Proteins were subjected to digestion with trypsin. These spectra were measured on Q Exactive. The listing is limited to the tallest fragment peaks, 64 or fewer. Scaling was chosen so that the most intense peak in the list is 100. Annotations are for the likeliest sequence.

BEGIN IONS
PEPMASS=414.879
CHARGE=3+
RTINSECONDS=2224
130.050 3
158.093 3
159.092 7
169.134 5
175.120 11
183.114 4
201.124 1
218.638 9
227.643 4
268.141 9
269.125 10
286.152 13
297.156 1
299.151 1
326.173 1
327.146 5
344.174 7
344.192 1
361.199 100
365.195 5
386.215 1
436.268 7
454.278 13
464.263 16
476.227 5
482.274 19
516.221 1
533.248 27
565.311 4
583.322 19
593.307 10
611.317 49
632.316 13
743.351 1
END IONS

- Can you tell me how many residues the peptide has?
  Its length is 10 residues.

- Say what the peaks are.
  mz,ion
175.12,y1 +R
361.20,y2 +W
476.23,y3 +D
533.25,y4 +G
632.32,y5 +V
286.15,b2 +ER
482.27,b4 +PV
611.32,b5 +E
158.09,y1-NH3
344.17,y2-NH3
516.22,y4-NH3
743.35,y6-H2O
268.14,b2-H2O
269.13,b2-NH3
365.20,b3-H2O
464.26,b4-H2O
593.31,b5-H2O
297.16,b5-H2O++
454.28,a4
583.32,a5
326.17,int PVE
159.09,imm(W)

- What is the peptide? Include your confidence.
  ERPVEVGDWR
Conf.: almost certain

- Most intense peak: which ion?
  m/z 361.199 corresponds to y2, i.e. the last 2 residues (WR), charge 1+.

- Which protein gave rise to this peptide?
  Troponin I, slow skeletal muscle (Tnni1, Q9WUZ5), residues 153 to 162.

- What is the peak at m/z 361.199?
  The peak at m/z 361.199 comes from y2, that is, the last 2 residues (WR), charge 1+.

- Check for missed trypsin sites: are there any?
  No missed cleavages.